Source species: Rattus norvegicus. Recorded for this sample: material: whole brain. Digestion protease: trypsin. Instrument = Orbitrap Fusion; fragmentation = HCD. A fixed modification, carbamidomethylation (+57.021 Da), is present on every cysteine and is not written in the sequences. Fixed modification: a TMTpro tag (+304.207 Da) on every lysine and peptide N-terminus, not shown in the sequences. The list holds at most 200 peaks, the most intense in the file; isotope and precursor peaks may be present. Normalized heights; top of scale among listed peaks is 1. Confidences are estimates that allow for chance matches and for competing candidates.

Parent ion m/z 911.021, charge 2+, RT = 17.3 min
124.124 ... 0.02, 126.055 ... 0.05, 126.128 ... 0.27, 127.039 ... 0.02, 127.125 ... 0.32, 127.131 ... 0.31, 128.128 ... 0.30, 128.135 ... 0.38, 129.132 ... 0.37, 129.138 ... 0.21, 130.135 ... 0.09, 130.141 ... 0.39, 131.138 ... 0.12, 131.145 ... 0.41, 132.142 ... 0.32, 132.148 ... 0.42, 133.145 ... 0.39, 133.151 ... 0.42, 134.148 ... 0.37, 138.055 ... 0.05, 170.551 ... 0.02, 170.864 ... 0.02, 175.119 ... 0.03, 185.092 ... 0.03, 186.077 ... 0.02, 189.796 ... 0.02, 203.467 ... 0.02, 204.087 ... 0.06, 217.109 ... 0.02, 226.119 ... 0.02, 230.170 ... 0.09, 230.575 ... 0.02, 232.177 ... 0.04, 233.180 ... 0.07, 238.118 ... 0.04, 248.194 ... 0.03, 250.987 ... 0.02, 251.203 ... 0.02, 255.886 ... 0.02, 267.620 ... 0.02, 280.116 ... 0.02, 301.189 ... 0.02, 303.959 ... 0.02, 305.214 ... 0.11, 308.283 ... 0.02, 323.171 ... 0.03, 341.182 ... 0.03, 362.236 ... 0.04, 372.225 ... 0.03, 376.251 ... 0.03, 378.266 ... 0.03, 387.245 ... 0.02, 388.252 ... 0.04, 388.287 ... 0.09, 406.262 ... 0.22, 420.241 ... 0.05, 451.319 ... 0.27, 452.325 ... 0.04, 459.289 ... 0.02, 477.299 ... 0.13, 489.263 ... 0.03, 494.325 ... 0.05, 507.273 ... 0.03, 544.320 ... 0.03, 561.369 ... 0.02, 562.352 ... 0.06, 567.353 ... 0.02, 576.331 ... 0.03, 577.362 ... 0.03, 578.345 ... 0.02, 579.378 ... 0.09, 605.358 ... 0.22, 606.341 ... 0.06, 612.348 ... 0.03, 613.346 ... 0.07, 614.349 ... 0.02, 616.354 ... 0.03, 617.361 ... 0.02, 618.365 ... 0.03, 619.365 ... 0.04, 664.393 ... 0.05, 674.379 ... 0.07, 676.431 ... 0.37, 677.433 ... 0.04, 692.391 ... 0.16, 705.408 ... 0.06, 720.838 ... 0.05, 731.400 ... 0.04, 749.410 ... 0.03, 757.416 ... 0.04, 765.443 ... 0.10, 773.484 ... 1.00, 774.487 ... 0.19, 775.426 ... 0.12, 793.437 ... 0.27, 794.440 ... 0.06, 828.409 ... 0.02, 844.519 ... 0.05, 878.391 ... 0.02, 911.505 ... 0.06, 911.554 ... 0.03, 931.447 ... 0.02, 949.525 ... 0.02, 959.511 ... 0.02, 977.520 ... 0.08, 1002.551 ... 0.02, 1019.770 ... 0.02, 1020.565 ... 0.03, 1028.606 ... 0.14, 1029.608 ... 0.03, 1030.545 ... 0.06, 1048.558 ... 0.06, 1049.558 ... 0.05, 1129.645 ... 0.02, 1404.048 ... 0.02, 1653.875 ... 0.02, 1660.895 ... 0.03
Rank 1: TAQSTPSAPPQK [secure, 99%]
Chemical formula: C67[13C]14H135N17[15N]4O25 | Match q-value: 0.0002 | Measured neutral mass: 1820.027 Da | Order taken from the database: P6-S7
What each peak is: y1 (451.32); y2 (579.38); y3 (676.43); y4 (773.48); y5 (844.52); y7 (1028.61); y8 (1129.65); b1 (406.26); b2 (477.30); b3 (605.36); b4 (692.39); b5 (793.44); b7 (977.52); b8 (1048.56); y2-H2O (561.37); y2-NH3 (562.35); b2-H2O (459.29); b4-H2O (674.38); b5-H2O (775.43); b7-H2O (959.51); b8-H2O (1030.55); a1 (378.27); a3 (577.36); a4 (664.39); a5 (765.44); a7 (949.53); a8 (1020.57); int(PS) (185.09); int(PQ) (226.12); int(PPQ) (323.17); cleaved tag (305.21); reporter (126.13); reporter (127.13); reporter (127.13); reporter (128.13); reporter (128.14); reporter (129.13); reporter (129.14); reporter (130.14); reporter (130.14); reporter (131.14); reporter (131.15); reporter (132.14); reporter (132.15); reporter (133.15); reporter (133.15); reporter (134.15); y1 isotope (452.33); y3 isotope (677.43); y4 isotope (774.49); b5 isotope (794.44); y7 isotope (1029.61); b8 isotope (1049.56)